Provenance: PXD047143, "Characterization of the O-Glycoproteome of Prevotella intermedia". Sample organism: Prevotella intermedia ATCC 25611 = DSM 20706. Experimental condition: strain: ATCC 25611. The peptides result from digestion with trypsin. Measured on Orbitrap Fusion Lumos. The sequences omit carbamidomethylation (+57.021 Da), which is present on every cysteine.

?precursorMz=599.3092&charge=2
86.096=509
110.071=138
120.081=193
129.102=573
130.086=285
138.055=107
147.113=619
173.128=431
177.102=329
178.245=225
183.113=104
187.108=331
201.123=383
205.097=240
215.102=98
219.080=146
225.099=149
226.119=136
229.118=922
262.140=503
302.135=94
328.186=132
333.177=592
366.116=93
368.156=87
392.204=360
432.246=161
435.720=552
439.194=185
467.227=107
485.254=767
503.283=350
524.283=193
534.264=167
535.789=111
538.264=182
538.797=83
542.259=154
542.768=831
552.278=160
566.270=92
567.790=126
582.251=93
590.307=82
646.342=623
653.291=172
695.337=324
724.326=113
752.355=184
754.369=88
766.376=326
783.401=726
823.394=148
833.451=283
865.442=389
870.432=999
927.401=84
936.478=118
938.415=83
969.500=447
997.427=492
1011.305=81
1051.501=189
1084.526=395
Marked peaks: 86.096 [imm L/I] | 110.071 [imm H] | 129.102 [y1-H2O] | 130.086 [y1-NH3] | 147.113 [y1] | 187.108 [int VS] | 201.123 [a2] | 215.102 [int DV] | 225.099 [int SH] | 229.118 [b2] | 262.140 [y2] | 302.135 [int DVS] | 328.186 [b3] | 333.177 [y3] | 368.156 [int SHE[+14.0157]] | 392.204 [y7²⁺] | 432.246 [y4] | 435.720 [y8²⁺] | 439.194 [int DVSH] | 467.227 [int VSHE[+14.0157]] | 485.254 [y9²⁺] | 503.283 [y5] | 524.283 [a5] | 534.264 [b5-H2O] | 542.768 [y10²⁺] | 552.278 [b5] | 590.307 [p-H2O²⁺] | 646.342 [y6] | 695.337 [b6] | 766.376 [b7] | 783.401 [y7] | 865.442 [b8] | 870.432 [y8] | 936.478 [b9] | 969.500 [y9] | 1051.501 [b10] | 1084.526 [y10]
Putative IDs:
* IDVSHE[+14.0157]AVADK - fairly confident
Calculated monoisotopic mass: 1196.6037 Da
Backbone bonds with an ion: 10 of 10
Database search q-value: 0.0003
Neutral mass: 1196.604 Da
Residues whose order the peaks leave open: none